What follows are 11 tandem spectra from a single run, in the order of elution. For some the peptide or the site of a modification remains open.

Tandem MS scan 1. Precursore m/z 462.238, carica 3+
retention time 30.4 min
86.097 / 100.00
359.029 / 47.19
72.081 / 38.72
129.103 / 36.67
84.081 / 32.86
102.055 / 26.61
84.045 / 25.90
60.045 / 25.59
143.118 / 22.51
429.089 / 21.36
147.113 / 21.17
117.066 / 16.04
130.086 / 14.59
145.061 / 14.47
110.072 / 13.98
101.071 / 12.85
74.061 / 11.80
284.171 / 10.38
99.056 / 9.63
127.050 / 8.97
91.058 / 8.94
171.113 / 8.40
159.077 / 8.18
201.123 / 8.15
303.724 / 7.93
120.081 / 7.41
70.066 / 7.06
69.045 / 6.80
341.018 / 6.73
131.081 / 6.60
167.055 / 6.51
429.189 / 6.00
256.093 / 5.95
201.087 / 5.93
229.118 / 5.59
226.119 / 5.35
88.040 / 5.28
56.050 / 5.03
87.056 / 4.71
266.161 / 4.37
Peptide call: GSEAVETTNLVHK (90%)
Calculated monoisotopic mass: 1383.6994 Da | Matched intensity: 64% | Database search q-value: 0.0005
Fragment ions: 60.045 immonium S | 72.081 immonium V | 74.061 y1++ | 84.045 immonium E-H2O | 84.081 immonium K-NH3 | 86.097 immonium L/I | 87.056 immonium N | 102.055 immonium E | 110.072 immonium H | 117.066 a2 | 127.050 b2-H2O | 129.103 y1-H2O | 130.086 y1-NH3 | 145.061 b2 | 147.113 y1 | 256.093 b3-H2O | 266.161 y2-H2O | 284.171 y2

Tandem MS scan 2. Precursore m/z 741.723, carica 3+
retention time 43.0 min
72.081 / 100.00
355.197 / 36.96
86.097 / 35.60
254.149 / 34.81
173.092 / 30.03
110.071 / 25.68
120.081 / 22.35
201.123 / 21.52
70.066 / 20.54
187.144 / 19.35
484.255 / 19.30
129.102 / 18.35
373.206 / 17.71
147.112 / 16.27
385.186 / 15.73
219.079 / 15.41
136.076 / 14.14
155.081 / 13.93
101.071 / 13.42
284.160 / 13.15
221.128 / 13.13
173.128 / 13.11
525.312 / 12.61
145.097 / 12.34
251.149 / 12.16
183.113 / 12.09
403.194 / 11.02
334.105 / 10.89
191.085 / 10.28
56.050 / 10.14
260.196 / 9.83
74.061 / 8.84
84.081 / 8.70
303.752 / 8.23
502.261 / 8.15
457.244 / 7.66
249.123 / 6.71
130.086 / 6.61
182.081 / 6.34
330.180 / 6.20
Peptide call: ATVTFPGGDNLGSRPIDQHIK (90%)
Calculated monoisotopic mass: 2222.1444 Da | Matched intensity: 78% | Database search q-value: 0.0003 | Species: Fructobacillus tropaeoli
Fragment ions: 70.066 immonium P | 72.081 immonium V | 74.061 y1++ | 84.081 immonium K-NH3 | 86.097 immonium L/I | 101.071 immonium Q | 110.071 immonium H | 120.081 immonium F | 129.102 y1-H2O | 130.086 y1-NH3 | 145.097 a2 | 147.112 y1 | 155.081 b2-H2O | 173.092 b2 | 173.128 int TV-CO | 183.113 int TV-H2O | 201.123 int TV | 221.128 int TF-CO | 249.123 int TF | 251.149 int HI | 254.149 b3-H2O | 260.196 y2 | 355.197 b4-H2O | 373.206 b4 | 403.194 int TFPG | 502.261 b5-H2O | 525.312 y4

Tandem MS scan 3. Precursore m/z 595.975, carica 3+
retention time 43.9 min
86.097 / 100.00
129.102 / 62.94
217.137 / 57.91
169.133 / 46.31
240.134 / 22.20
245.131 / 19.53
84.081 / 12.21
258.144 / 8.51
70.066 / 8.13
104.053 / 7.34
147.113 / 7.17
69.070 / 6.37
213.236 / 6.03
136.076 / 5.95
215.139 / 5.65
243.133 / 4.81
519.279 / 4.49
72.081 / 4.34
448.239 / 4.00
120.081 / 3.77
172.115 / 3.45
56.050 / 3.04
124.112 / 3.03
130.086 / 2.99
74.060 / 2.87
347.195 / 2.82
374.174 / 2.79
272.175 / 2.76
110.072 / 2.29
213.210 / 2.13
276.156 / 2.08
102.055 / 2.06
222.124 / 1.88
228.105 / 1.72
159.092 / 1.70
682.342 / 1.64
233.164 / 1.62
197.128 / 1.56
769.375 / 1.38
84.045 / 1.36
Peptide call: IMIEKPFGTSYATAEK (99%)
Calculated monoisotopic mass: 1784.9019 Da | Matched intensity: 75% | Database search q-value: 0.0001 | Species: Fructobacillus tropaeoli
Fragment ions: 70.066 immonium P | 74.060 y1++ | 84.045 immonium E-H2O | 84.081 immonium K-NH3 | 86.097 immonium L/I | 102.055 immonium E | 104.053 immonium M | 120.081 immonium F | 129.102 y1-H2O | 130.086 y1-NH3 | 136.076 immonium Y | 147.113 y1 | 215.139 int IE-CO | 217.137 a2 | 243.133 int IE | 245.131 b2 | 258.144 y2-H2O | 276.156 y2 | 347.195 y3 | 374.174 int MIE | 448.239 y4 | 519.279 y5 | 682.342 y6 | 769.375 y7

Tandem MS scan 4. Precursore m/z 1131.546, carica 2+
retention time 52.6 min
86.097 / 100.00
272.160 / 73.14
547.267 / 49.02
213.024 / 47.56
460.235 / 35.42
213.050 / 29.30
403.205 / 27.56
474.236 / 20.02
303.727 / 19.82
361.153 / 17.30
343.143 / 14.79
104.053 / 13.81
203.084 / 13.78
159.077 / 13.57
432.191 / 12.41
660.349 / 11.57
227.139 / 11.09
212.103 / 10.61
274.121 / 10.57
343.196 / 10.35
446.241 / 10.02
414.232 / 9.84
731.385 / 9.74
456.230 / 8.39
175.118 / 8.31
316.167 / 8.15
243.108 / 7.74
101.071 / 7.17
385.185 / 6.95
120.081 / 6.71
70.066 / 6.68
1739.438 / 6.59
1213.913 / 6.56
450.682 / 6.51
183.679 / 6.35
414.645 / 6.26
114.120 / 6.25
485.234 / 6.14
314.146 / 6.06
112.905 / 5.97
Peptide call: SAIMAANQTDLENATALSGPMR (90%)
Calculated monoisotopic mass: 2261.0780 Da | Matched intensity: 65% | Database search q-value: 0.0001 | Species: Fructobacillus tropaeoli
Fragment ions: 70.066 immonium P | 86.097 immonium L/I | 101.071 immonium Q | 104.053 immonium M | 159.077 b2 | 175.118 y1 | 203.084 int MA | 243.108 int NQ | 272.160 b3 | 274.121 int MAA | 314.146 int ANQ | 316.167 int AIM | 385.185 b4-H2O | 403.205 b4 | 446.241 a5 | 456.230 b5-H2O | 460.235 y4 | 474.236 b5 | 547.267 y5 | 660.349 y6 | 731.385 y7

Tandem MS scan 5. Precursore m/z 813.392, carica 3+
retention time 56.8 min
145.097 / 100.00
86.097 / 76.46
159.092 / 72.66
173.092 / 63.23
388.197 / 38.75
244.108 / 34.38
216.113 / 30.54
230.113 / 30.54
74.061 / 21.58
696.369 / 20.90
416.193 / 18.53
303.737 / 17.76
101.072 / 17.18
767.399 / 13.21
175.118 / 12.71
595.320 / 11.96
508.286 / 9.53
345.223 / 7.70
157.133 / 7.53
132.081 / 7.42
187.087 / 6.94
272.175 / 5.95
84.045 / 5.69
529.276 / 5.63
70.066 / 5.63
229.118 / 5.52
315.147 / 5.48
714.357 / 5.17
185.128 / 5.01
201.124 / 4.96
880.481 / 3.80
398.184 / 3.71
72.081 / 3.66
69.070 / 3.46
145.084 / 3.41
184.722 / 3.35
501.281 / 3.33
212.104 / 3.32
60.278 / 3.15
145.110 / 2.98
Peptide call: TAGWIDADRDDNLDLATSYGLR (99%)
Calculated monoisotopic mass: 2437.1510 Da | Matched intensity: 87% | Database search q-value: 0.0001
Fragment ions: 74.061 a1 | 86.097 immonium L/I | 145.097 a2 | 157.133 int LA-CO | 159.092 immonium W | 173.092 b2 | 175.118 y1 | 185.128 int LA | 201.124 int ID-CO | 212.104 b3-H2O | 216.113 int GW-CO | 229.118 int ID | 230.113 b3 | 244.108 int GW | 315.147 int AGW | 345.223 y3 | 388.197 a4 | 398.184 b4-H2O | 416.193 b4 | 501.281 a5 | 508.286 y4 | 529.276 b5 | 595.320 y5 | 696.369 y6 | 767.399 y7 | 880.481 y8

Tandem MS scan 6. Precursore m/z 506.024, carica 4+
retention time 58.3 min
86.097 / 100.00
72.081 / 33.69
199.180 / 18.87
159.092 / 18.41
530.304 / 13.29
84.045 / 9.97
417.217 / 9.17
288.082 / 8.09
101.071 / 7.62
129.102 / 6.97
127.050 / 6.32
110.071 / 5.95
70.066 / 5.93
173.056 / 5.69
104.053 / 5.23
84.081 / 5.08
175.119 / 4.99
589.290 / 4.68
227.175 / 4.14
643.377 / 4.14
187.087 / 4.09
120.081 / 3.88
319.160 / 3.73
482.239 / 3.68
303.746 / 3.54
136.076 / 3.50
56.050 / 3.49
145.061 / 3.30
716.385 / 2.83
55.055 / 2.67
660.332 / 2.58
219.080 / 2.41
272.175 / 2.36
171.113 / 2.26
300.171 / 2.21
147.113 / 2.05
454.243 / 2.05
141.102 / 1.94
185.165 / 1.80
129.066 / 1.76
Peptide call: LLGDDMAELAHVLPVKGDK (60%) or other (40%)
Fragment ions: 70.066 immonium P | 72.081 immonium V | 84.045 immonium E-H2O | 84.081 immonium K-NH3 | 86.097 immonium L/I | 104.053 immonium M | 110.071 immonium H | 129.102 y1-H2O | 145.061 int GD-CO | 147.113 y1 | 171.113 int LG | 173.056 int GD | 199.180 a2 | 227.175 b2 | 288.082 int GDD | 319.160 y3 | 643.377 y6

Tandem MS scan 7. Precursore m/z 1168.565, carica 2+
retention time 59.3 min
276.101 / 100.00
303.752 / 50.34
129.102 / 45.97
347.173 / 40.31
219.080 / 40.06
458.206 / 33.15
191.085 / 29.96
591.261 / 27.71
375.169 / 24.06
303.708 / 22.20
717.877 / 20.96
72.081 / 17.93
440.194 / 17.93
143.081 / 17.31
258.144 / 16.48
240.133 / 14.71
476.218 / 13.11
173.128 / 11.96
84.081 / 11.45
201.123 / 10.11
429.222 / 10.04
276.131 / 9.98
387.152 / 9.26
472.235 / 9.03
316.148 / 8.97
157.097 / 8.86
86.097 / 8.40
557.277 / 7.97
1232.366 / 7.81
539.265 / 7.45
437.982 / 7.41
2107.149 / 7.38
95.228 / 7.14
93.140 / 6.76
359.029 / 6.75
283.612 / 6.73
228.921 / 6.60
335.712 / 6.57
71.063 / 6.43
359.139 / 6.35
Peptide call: SMGVTVDGVDLTVEGTAIKEDAE (60%) or other (40%)
Fragment ions: 72.081 immonium V | 84.081 immonium K-NH3 | 86.097 immonium L/I | 129.102 int GV-CO | 157.097 int GV | 173.128 int VT-CO | 191.085 a2 | 201.123 int VT | 219.080 b2 | 240.133 int KE-H2O | 258.144 int KE | 276.101 b3 | 316.148 int TVD | 347.173 a4 | 375.169 b4 | 387.152 int DGVD | 458.206 b5-H2O | 476.218 b5 | 557.277 b6-H2O | 591.261 y5

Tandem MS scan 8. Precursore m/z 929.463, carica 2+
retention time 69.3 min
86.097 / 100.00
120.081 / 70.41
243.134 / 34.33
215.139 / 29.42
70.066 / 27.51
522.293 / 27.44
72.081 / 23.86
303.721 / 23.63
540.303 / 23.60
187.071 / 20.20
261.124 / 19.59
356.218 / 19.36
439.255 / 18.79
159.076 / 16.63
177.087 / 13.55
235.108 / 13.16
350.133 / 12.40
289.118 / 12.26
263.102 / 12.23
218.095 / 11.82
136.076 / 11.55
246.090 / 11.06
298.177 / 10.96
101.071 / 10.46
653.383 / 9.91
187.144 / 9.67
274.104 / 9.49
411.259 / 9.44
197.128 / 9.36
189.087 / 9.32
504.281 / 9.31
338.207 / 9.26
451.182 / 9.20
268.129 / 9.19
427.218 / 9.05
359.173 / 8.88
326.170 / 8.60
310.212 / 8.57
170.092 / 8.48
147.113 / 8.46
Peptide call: ELLTTIQPSTFTSFDAS (60%) or other (40%)
Fragment ions: 70.066 immonium P | 86.097 immonium L/I | 101.071 immonium Q | 120.081 immonium F | 159.076 y2-H2O | 177.087 y2 | 187.071 int DA | 189.087 int ST | 215.139 a2 | 235.108 int SF | 243.134 b2 | 263.102 int FD | 274.104 y3-H2O | 338.207 b3-H2O | 350.133 int SFD | 356.218 b3 | 439.255 b4-H2O | 451.182 int TSFD | 540.303 b5-H2O | 653.383 b6-H2O

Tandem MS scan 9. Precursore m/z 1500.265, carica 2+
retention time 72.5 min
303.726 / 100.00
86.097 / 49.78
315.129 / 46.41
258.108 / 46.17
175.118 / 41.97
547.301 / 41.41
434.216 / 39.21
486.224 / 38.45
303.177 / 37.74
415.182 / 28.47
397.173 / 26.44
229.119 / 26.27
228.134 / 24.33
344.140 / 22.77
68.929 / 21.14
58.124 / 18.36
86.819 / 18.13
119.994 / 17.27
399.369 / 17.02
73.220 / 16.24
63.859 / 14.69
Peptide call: AADLDLNEAVFAVEPNNAVITDAVLMQR (60%) or other (40%)
Fragment ions: 86.097 immonium L/I | 175.118 y1 | 228.134 int LN | 229.119 int DL | 258.108 b3 | 303.177 y2 | 315.129 int NEA | 415.182 int ADLD | 434.216 y3 | 486.224 b5 | 547.301 y4

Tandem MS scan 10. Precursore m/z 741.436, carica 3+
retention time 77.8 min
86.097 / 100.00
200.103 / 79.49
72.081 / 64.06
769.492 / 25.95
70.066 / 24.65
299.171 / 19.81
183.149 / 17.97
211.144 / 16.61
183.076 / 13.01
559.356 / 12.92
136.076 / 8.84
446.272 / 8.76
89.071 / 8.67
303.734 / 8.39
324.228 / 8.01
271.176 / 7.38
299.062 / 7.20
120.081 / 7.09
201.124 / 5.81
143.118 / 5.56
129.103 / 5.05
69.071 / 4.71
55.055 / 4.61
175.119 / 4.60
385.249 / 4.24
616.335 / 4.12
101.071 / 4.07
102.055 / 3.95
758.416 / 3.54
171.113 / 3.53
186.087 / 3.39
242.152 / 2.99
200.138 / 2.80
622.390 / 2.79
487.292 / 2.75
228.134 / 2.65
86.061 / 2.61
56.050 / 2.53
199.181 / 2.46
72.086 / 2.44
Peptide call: AQVPLLYEAAVAGGIPIIGTLR (90%)
Calculated monoisotopic mass: 2221.2834 Da | Matched intensity: 87% | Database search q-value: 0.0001
Fragment ions: 70.066 immonium P | 72.081 immonium V | 86.097 immonium L/I | 101.071 immonium Q | 102.055 immonium E | 136.076 immonium Y | 143.118 int AV-CO | 171.113 int AV | 175.119 y1 | 183.076 b2-NH3 | 183.149 int PL-CO | 186.087 int AGG | 200.103 b2 | 200.138 int QV-CO | 211.144 int PL | 228.134 int QV | 242.152 int AAV | 271.176 a3 | 299.171 b3 | 324.228 int PLL | 385.249 y7++ | 446.272 y4 | 487.292 int PLLY | 559.356 y5 | 616.335 int PLLYE | 622.390 b6 | 769.492 y7

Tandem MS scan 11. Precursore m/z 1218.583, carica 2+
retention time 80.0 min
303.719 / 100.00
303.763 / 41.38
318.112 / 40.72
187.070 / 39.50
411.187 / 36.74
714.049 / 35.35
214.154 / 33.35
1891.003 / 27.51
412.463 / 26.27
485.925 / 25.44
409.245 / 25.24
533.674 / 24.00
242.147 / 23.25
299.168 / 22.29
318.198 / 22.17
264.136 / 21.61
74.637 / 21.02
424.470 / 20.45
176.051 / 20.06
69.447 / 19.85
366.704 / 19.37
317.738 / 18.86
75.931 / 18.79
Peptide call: QLGEMGELVASMVSEVM[Oxidation]GYYVK (30%) or QLGEMGELVASM[Oxidation]VSEVMGYYVK (25%) or QLGEM[Oxidation]GELVASMVSEVMGYYVK (5%) or other (40%)
The peaks do not settle the modification site.
Fragment ions for the leading candidate: 214.154 a2 | 242.147 b2 | 299.168 b3 | 318.112 int GEM | 409.245 y3 | 411.187 b4-NH3

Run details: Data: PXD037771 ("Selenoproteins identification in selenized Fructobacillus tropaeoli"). The sample was sourced from Fructobacillus tropaeoli. Experimental condition: strain: CRL 2034; material: cell-free extract; medium: MRSf; time: 24 h growth; extract: size-exclusion chromatography selenium peak fraction, trypsin digest. Cleaved with trypsin. Instrument and fragmentation method: Q Exactive HF, HCD.